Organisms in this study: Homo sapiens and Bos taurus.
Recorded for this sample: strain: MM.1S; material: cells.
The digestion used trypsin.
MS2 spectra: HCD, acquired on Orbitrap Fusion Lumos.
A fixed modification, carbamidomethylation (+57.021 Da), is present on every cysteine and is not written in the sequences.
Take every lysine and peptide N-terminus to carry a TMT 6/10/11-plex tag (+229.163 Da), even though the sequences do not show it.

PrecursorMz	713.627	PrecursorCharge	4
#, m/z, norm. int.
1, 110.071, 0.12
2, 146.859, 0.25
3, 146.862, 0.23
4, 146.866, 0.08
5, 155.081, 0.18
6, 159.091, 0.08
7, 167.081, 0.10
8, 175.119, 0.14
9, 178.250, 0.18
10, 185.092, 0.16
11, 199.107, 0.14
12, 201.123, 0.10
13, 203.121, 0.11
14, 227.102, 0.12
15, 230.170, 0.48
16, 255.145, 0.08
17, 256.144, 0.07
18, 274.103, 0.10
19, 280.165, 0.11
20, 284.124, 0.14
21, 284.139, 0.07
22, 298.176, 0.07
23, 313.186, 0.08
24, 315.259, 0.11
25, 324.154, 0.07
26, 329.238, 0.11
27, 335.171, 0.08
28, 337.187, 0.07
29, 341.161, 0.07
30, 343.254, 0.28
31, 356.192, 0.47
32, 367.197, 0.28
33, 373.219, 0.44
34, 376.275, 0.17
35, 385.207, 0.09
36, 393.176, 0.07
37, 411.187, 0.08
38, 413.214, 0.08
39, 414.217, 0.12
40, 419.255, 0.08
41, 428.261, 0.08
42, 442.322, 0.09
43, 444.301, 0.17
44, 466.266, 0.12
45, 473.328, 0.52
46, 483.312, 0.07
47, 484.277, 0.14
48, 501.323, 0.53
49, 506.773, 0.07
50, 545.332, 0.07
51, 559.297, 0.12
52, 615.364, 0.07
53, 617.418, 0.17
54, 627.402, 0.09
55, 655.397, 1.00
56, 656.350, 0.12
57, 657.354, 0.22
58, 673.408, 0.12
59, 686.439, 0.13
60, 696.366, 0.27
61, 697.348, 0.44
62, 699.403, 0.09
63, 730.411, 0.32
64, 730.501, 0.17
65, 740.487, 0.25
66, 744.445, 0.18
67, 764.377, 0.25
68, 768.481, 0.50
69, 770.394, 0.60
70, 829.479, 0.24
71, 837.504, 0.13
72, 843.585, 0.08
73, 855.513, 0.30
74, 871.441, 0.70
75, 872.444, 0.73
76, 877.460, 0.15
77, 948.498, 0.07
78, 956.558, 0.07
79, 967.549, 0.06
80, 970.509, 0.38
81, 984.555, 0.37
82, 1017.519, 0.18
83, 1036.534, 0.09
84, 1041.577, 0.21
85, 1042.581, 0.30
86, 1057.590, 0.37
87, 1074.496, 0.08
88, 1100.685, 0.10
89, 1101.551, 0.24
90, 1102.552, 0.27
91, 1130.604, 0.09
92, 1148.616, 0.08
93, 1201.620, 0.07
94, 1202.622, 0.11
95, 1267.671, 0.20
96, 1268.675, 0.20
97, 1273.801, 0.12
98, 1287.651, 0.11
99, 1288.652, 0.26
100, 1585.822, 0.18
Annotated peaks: int. GP (155.081) | immonium W (159.091) | int. PS-H2O (167.081) | y1 (175.119) | int. PS (185.092) | int. PT (199.107) | int. LS (201.123) | int. PE (227.102) | tag ion (230.170) | int. PW-CO (256.144) | int. SEG (274.103) | int. PSI-H2O (280.165) | int. EGP (284.124) | int. PW (284.139) | int. PSI (298.176) | a1 (315.259) | int. PEP (324.154) | int. GPW (341.161) | b1 (343.254) | y3-NH3 (356.192) | y3 (373.219) | int. PSIS (385.207) | int. PEPS (411.187) | b2 (444.301) | a3 (473.328) | b3-H2O (483.312) | int. PSISV (484.277) | b3 (501.323) | y4 (559.297) | a5 (627.402) | b5 (655.397) | y5 (656.350) | a6 (740.487) | b6 (768.481) | y7 (770.394) | b7-H2O (837.504) | b7 (855.513) | y8 (871.441) | y8 M+1 (872.444) | a8 (956.558) | y9 (970.509) | b8 (984.555) | b9 (1041.577) | y10 (1101.551) | y10 M+1 (1102.552) | b11 (1267.671) | b11 M+1 (1268.675) | y12 (1287.651)
Matches:
1. LTGPGLSEGPEPSISVMVTGGPWPTR - 0.99
Formula: C124[13C]4H204N31[15N]O39S | Calculated mass: 2850.4789 Da | Backbone bonds with an ion: 18 of 25 | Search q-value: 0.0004 | Protein match: Marginal zone B- and B1-cell-specific protein (MZB1, Q8WU39) | Protein positions: 113-138 | Neutral mass: 2850.479 Da